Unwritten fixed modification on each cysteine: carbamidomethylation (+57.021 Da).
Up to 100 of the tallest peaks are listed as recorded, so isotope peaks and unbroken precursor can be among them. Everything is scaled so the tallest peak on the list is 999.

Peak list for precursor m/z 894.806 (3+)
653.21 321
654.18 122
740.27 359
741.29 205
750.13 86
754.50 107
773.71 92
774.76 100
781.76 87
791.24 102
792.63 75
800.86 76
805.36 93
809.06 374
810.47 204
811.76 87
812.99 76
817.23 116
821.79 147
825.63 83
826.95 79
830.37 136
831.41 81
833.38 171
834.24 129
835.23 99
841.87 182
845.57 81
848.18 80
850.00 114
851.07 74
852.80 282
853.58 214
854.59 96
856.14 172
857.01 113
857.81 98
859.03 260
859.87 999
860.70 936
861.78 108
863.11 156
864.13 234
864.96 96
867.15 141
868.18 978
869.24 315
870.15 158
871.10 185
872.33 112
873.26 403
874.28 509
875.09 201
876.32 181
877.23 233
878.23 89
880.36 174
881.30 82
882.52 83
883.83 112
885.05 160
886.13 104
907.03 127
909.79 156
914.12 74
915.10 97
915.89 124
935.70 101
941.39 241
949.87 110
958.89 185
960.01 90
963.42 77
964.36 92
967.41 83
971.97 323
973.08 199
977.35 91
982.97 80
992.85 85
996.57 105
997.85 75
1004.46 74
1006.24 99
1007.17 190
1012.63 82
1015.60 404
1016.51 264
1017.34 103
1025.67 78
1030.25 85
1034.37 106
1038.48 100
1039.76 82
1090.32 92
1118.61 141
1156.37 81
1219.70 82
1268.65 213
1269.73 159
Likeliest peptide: none found
Observed mass: 2681.396 Da

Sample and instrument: The protein sample was treated with trypsin for digestion. The spectra were recorded with CID fragmentation. Expect fragment mass errors of up to 0.5 m/z.